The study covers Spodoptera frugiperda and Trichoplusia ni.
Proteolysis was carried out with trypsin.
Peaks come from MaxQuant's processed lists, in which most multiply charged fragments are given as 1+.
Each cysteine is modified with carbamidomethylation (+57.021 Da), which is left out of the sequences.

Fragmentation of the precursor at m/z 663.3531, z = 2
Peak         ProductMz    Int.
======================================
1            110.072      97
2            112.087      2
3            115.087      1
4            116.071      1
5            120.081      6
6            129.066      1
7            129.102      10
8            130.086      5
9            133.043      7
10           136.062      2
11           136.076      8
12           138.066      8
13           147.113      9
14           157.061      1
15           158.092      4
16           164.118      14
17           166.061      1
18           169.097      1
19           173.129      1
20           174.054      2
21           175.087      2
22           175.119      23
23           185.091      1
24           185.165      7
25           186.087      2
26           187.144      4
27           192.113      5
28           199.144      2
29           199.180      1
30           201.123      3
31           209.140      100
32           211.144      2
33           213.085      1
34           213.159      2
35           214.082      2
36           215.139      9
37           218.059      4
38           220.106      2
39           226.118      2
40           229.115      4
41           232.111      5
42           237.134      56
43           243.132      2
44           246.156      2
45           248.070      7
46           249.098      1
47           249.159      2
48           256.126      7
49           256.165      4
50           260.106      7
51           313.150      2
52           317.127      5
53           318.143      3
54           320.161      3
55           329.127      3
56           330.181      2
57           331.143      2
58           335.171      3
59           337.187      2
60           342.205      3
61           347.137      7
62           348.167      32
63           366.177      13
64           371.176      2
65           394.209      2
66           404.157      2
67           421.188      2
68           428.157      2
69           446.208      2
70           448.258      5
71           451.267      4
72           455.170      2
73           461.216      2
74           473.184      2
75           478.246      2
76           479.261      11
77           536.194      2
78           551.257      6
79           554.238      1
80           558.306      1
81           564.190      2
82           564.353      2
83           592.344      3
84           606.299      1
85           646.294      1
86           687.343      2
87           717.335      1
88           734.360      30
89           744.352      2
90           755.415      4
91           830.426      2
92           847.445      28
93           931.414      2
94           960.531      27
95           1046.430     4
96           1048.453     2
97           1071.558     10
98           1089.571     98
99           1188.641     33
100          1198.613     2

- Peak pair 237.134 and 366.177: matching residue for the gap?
  Gap 129.043: glutamate (E), residue mass 129.043.

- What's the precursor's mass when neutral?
  1324.692 Da, calculated as (m/z − 1.00728) × 2.

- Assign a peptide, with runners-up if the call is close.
  HVELLAGQMTAR (almost certain)

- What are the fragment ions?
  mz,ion
175.119,y1+
246.156,y2+
478.246,y4+
606.299,y5+
734.360,y7+
847.445,y8+
960.531,y9+
1089.571,y10+
1188.641,y11+
237.134,b2+
366.177,b3+
479.261,b4+
592.344,b5+
158.092,y1-NH3+
461.216,y4-NH3+
646.294,y6-NH3+
717.335,y7-NH3+
830.426,y8-NH3+
1071.558,y10-H2O+
348.167,b3-H2O+
209.140,a2+
451.267,a4+
564.353,a5+
129.066,AG internal
186.087,GQ internal
215.139,EL-CO internal
232.111,QM-CO internal
243.132,EL internal
260.106,QM internal
317.127,GQM internal
342.205,VEL internal
110.072,imm. H
112.087,imm. R-NH3